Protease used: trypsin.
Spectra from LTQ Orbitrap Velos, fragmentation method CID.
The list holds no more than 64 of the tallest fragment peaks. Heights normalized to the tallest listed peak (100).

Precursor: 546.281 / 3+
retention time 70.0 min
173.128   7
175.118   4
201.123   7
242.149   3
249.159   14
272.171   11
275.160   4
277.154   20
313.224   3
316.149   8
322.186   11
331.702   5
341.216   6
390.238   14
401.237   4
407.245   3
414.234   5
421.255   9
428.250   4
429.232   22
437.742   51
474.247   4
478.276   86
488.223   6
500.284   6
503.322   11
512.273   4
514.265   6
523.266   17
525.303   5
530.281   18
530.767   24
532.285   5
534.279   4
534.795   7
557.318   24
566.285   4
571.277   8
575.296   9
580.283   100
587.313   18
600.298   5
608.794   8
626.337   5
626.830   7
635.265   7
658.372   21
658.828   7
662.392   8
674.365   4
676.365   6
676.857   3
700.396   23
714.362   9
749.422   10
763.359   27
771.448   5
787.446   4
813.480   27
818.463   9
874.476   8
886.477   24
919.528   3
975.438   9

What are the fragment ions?
m/z 175.118: y(1) +R
m/z 322.186: y(2) +F
m/z 421.255: y(3) +V
m/z 478.276: y(4) +G
m/z 275.160: y(5)++ +A
m/z 662.392: y(6) +I
m/z 331.702: y(6)++
m/z 874.476: y(8) +PD
m/z 437.742: y(8)++
m/z 414.234: b(4)
m/z 600.298: b(6) +EG
m/z 763.359: b(7) +Y
m/z 975.438: b(9) +PD
m/z 488.223: b(9)++
m/z 580.283: b(11)++ +IA
m/z 608.794: b(12)++ +G
m/z 532.285: y(5)-NH3
m/z 429.232: y(8)-NH3++
m/z 571.277: b(11)-H2O++
m/z 242.149: int IAG
m/z 341.216: int IAGV

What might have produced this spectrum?
KADVEGYPDIAGVFR
Confidence in the match: confident